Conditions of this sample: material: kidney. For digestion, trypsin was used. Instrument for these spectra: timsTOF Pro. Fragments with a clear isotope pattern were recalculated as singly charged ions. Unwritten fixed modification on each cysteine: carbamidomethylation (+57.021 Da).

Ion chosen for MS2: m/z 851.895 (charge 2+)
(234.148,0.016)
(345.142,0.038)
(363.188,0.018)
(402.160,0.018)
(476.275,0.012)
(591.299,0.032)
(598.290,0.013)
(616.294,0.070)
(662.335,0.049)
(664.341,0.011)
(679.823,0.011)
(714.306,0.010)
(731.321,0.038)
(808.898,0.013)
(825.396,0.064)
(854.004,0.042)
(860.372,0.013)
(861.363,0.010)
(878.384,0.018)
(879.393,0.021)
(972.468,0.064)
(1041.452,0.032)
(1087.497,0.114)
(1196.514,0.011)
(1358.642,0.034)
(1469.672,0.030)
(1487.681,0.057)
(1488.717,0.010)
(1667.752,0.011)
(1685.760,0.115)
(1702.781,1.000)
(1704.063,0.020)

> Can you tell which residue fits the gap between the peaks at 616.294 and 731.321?
The interval measures 115.027 and matches aspartate (D), residue mass 115.027.

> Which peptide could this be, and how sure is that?
- SQEGK(hib)DFYADLESK, probability 0.90

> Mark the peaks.
p = 1702.781, y9 = 1087.497, b5 = 616.294, y8 = 972.468, y7 = 825.396, y12 = 1487.681, y6 = 662.335, b3 = 345.142, b6 = 731.321, y11 = 1358.642, y5 = 591.299, b8 = 1041.452, b12 = 1469.672, b7 = 878.384, b4 = 402.160, y3 = 363.188, y2 = 234.148, b7-H2O = 860.372, b5-H2O = 598.290, y4 = 476.275, y11²⁺ = 679.823, b6-NH3 = 714.306, b7-NH3 = 861.363

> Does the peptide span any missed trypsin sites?
Zero missed sites.

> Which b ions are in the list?
b3, b4, b5, b6, b7, b8 and b12.

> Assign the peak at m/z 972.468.
m/z 972.468: y8, the last 8 residues (FYADLESK), charge 1+.